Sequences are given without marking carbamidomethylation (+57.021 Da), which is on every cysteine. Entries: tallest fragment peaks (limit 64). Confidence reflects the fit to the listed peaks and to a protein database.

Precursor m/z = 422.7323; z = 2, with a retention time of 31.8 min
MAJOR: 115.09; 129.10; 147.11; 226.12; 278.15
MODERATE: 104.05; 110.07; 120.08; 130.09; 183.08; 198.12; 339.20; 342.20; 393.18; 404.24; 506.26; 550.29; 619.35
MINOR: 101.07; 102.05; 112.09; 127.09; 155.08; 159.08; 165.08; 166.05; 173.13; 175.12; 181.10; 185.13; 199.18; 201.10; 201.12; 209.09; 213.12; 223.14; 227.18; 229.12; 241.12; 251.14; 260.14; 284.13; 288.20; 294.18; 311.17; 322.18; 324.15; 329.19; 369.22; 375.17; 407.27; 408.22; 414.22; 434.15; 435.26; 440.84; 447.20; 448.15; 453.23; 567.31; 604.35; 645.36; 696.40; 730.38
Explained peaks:
b2	226.12
y2	278.15
y1	147.11
y1-H2O	129.10
a2	198.12
y5	619.35
y1-NH3	130.09
y3	393.18
immonium M	104.05
b3	339.20
internal LLD	342.20
b5-NH3	550.29
y4	506.26
a1	101.07
b3-NH3	322.18
internal LD	229.12
internal LL-CO	199.18
y2-H2O	260.14
internal LL	227.18
b4-NH3	435.26
b5	567.31
b2-NH3	209.09
internal LD-CO	201.12
y3-H2O	375.17
precursor-NH3(2+)	414.22
Best candidate: QPLLDMK
Confidence: 60%
Competing matches: QPLLMDK (10%)
These differ by one swap of neighbours.
Precursor neutral mass: 843.450 Da

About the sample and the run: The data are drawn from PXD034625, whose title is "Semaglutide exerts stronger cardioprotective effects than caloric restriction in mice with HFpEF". The origin of the sample is Mus musculus. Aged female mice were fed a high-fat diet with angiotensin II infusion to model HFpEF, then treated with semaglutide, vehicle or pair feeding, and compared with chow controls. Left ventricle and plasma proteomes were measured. Experimental condition: material: blood plasma. Enzyme: trypsin. The method of fragmentation was HCD.